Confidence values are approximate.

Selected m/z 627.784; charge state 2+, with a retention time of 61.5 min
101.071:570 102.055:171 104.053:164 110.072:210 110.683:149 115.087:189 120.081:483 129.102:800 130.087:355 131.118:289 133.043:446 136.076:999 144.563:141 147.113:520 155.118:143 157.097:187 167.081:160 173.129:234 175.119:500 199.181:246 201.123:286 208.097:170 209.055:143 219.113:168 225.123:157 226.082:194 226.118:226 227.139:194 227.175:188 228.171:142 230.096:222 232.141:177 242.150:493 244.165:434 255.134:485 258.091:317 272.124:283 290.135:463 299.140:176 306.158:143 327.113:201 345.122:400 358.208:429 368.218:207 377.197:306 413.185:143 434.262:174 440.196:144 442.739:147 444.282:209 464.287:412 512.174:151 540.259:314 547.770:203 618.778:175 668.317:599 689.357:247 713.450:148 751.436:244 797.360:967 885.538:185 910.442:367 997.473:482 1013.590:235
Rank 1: C[Carbamidomethyl]PSLEQYAMR
Match confidence: high, 99%
Mods: carbamidomethylation on C1
Molecular formula: C52H83N15O17S2
Calculated monoisotopic mass: 1253.5533 Da
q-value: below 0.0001
Peak identities: {"imm(Q)": 101.071, "imm(E)": 102.055, "imm(M)": 104.053, "a1": 133.043, "imm(Y)": 136.076, "y1": 175.119, "a2": 230.096, "b2": 258.091, "y2": 306.158, "b3-H2O": 327.113, "b3": 345.122, "y3": 377.197, "b4-H2O": 440.196, "y4": 540.259, "y9++": 547.770, "prec-H2O++": 618.778, "y5": 668.317, "y6": 797.360, "y7": 910.442, "y8": 997.473}

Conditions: The material is from Dicentrarchus labrax. Liver protein extracted in urea/thiourea/CHAPS, 2-D cleanup, SP3 preparation, Trypsin/LysC digestion; nanoLC on 50 cm C18 EASY-Spray column coupled to Q Exactive, positive DDA top-10 HCD; TOP3 precursor-intensity label-free quantification. Sample details: material: liver; time: 85 days of feeding. Digestion enzyme: trypsin. Mass spectrometer: Q Exactive.